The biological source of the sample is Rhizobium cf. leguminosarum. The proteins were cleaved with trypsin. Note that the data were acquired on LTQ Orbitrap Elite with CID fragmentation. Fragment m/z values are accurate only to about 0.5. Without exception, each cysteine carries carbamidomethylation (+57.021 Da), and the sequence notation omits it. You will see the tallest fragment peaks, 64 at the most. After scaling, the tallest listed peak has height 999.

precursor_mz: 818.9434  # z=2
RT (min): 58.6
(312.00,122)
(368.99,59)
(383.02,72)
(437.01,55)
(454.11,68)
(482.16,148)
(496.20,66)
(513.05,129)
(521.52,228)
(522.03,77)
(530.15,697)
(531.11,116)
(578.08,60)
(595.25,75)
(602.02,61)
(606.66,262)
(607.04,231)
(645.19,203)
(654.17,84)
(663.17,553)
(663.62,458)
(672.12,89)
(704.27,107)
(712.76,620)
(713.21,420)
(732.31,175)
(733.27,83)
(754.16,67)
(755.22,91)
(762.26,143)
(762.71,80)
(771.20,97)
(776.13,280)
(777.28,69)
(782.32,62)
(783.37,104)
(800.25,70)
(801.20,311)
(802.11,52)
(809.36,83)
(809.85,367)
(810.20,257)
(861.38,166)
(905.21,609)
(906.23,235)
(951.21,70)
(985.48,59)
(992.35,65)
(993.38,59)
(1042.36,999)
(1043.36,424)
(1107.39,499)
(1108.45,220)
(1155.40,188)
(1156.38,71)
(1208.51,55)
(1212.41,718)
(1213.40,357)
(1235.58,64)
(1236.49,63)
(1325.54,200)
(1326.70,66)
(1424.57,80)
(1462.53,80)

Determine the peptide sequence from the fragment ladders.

For precursor m/z 818.9434 and charge 2+: neutral mass 1635.872 Da.

y ions read from the C-terminal end; the starting point is water plus a proton (19.018):
y? 530.15: +511.13 = a stretch that the mass alone does not identify
y? 645.19: +115.04 = D
y? 776.13: +130.94 = M
y? 905.21: +129.08 = E
y? 1042.36: +137.15 = H
y? 1155.40: +113.04 = L/I
y? 1212.41: +57.01 = G
y? 1325.54: +113.13 = L/I
y? 1424.57: +99.03 = V
Beyond the last y ion, up to the whole peptide (MH+): 212.31 = a gap that fits D + P, or L/I + V (order open)

Reading from the N-terminal end, the b series starts at a proton (1.007):
b? 312.00: +310.99 = a stretch that the mass alone does not identify
b? 482.16: +170.16 = a gap that fits A + V, or G + L/I (order open)
b? 595.25: +113.09 = L/I
b? 732.31: +137.06 = H
b? 861.38: +129.07 = E
b? 992.35: +130.97 = M
b? 1107.39: +115.04 = D
b? 1235.58: +128.19 = K/Q
b? 1462.53: +226.95 = a gap that fits A + R, or K/Q + V, or L/I + N (order open)
From the last b ion to the whole peptide (MH+, less water): 156.34 = R

These singly charged ions give only part of the sequence: [212.31]VLGLHEMD(K/Q)[226.95]R. Each L may be isoleucine.

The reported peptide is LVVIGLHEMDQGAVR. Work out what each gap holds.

Gap 212.31 -> LV (212.152)
Gap 226.95 -> GAV (227.127)
The peptide's calculated mass is 1635.877 Da.

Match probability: 99%
Peak assignments: y5 (530.15) | y6 +D (645.19) | y7 +M (776.13) | y8 +E (905.21) | y9 +H (1042.36) | y9^2+ (521.52) | y10 +L (1155.40) | y10^2+ (578.08) | y11 +G (1212.41) | y11^2+ (606.66) | y12 +I (1325.54) | y12^2+ (663.17) | y13 +V (1424.57) | y13^2+ (712.76) | y14^2+ +V (762.26) | b3 +LVV (312.00) | b5 +IG (482.16) | b6 +L (595.25) | b7 +H (732.31) | b8 +E (861.38) | b9 +M (992.35) | b10 +D (1107.39) | b11 +Q (1235.58) | b14 +GAV (1462.53) | y12-H2O^2+ (654.17) | a5 (454.11) | p-H2O^2+ (809.85) | y5 M+1 (531.11) | b7 M+1 (733.27) | y7 M+1 (777.28) | y8 M+1 (906.23) | y9 M+1 (1043.36) | b10 M+1 (1108.45) | y10 M+1 (1156.38) | y11 M+1 (1213.40) | y12 M+1 (1326.70)